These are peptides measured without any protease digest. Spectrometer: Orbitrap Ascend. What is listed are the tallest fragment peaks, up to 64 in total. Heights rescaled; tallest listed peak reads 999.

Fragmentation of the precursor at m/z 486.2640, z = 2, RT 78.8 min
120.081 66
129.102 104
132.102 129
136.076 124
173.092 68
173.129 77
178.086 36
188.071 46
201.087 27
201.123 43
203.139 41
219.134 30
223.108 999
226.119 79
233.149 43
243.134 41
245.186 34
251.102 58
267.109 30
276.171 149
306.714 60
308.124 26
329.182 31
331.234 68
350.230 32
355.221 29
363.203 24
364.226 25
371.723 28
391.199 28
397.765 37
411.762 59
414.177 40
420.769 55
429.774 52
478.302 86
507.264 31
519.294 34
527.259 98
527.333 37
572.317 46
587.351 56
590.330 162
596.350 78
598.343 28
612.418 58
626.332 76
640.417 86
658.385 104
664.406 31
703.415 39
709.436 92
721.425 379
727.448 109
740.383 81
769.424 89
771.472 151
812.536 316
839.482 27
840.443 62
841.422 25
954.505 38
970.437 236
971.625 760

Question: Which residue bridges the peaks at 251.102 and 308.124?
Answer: The observed gap, 57.022, agrees with the residue mass of glycine (G), 57.021.

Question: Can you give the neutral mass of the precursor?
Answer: First m/z − 1.00728, then × 2: 970.513 Da.

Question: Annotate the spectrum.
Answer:
132.102  y1
203.139  y2
331.234  y3
478.302  y4
664.406  y6
721.425  y7
251.102  b2
308.124  b3
703.415  y7-H2O
223.108  a2
391.199  internal GSVF
120.081  imm F
136.076  imm Y

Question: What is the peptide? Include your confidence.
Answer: SYGSVFKAI (0.99)